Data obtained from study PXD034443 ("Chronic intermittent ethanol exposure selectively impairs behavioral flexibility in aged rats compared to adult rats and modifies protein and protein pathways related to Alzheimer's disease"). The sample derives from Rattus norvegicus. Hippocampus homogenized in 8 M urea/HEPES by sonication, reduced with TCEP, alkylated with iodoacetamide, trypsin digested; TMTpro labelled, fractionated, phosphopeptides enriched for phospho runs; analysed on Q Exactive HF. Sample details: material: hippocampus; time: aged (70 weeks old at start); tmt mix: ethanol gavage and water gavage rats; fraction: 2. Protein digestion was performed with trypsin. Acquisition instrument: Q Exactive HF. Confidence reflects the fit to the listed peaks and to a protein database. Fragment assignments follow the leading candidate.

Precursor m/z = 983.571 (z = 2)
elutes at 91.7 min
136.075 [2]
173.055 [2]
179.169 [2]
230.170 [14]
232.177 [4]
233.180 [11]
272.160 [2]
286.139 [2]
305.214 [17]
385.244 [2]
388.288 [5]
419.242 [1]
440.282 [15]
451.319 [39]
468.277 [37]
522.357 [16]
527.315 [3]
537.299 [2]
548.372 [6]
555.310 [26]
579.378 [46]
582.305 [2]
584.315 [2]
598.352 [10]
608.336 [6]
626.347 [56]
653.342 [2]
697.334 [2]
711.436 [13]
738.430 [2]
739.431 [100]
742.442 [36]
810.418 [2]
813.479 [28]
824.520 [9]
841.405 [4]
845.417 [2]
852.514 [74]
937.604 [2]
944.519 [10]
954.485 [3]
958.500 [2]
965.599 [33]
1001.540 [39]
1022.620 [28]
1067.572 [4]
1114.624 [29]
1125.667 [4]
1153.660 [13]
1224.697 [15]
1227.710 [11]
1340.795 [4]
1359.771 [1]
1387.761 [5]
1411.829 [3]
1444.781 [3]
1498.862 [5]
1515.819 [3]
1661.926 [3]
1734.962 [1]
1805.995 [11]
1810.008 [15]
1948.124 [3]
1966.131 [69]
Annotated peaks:
- b4, 739.431
- b5, 852.514
- precursor, 1966.131
- b3, 626.347
- y3, 579.378
- y1, 451.319
- y7, 1001.540
- b1, 468.277
- y4, 742.442
- b6, 965.599
- y8, 1114.624
- b7, 1022.620
- y5, 813.479
- b2, 555.310
- tag ion, 305.214
- y2, 522.357
- a1, 440.282
- b9, 1224.697
- b8, 1153.660
- a4, 711.436
- y9, 1227.710
- y6, 944.519
- a3, 598.352
- a5, 824.520
- b3-H2O, 608.336
- b10, 1387.761
- y12, 1498.862
- y10, 1340.795
- a8, 1125.667
- b11, 1444.781
- a2, 527.315
- y11, 1411.829
- b12, 1515.819
- internal-SALI, 385.244
- internal-SAL, 272.160
- a6, 937.604
- b2-H2O, 537.299
- imm. Y, 136.075
- a10, 1359.771
Candidate: (tmtpro)-YSALILGMAYGAK(tmtpro) (99%)
PTMs: a TMTpro tag on the N-terminus and a TMTpro tag on K13
Chemical formula: C79[13C]14H150N16[15N]4O23S
Intensity explained: 88%
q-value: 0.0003
Protein match: ATP synthase F(0) complex subunit e, mitochondrial (Atp5me, P29419)
Residues: 16-28
Precursor neutral mass: 1965.127 Da
Residues the ladder does not order: none